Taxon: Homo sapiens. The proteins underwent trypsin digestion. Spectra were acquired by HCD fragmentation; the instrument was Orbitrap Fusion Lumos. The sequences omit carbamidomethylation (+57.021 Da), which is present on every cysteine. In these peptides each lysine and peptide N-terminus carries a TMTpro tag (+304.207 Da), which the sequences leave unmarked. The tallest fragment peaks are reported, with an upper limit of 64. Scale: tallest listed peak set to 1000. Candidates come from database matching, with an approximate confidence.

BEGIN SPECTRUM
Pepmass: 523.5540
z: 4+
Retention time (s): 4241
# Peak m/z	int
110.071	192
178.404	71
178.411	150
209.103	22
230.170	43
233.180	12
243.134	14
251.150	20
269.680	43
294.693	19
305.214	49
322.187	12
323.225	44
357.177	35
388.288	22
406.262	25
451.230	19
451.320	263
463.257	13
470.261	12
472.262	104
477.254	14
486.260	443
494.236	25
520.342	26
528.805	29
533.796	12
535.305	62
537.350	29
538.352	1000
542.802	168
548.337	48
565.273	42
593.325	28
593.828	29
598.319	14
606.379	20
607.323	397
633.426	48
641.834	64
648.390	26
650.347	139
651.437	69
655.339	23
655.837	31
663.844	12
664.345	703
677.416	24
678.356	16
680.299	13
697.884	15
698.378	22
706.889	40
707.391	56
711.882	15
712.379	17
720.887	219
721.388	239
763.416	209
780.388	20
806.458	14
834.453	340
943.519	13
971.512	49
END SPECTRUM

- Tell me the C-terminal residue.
  Lysine (K).

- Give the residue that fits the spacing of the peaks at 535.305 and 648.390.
  Gap of 113.085 observed, consistent with residue mass 113.084 for leucine or isoleucine (L/I).

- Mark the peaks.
  451.320 → y1 +K
538.352 → y2 +S
269.680 → y2²⁺
651.437 → y3 +L
406.262 → b1 +T
535.305 → b2 +E
648.390 → b3 +L
763.416 → b4 +D
834.453 → b5 +A
971.512 → b6 +H
486.260 → b6²⁺
542.802 → b7²⁺ +L
607.323 → b8²⁺ +E
664.345 → b9²⁺ +N
720.887 → b10²⁺ +L
520.342 → y2-H2O
633.426 → y3-H2O
477.254 → b6-H2O²⁺
533.796 → b7-H2O²⁺
598.319 → b8-H2O²⁺
655.339 → b9-H2O²⁺
655.837 → b9-NH3²⁺
711.882 → b10-H2O²⁺
712.379 → b10-NH3²⁺
806.458 → a5
943.519 → a6
209.103 → int(AH)
243.134 → int(EL)
251.150 → int(HL)
322.187 → int(AHL)
357.177 → int(LEN)
451.230 → int(AHLE)
470.261 → int(LENL)
494.236 → int(HLEN)
110.071 → imm(H)
305.214 → tag ion
721.388 → b10²⁺+i

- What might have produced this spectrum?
    TELDAHLENLLSK (high, 99%)

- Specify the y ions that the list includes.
  y1, y2 and y3.

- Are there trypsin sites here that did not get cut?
  No, none.

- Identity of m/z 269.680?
  The ion y2²⁺ accounts for m/z 269.680: the last 2 residues (SK), charge 2+.

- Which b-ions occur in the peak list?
  b1, b2, b3, b4, b5, b6, b7, b8, b9 and b10.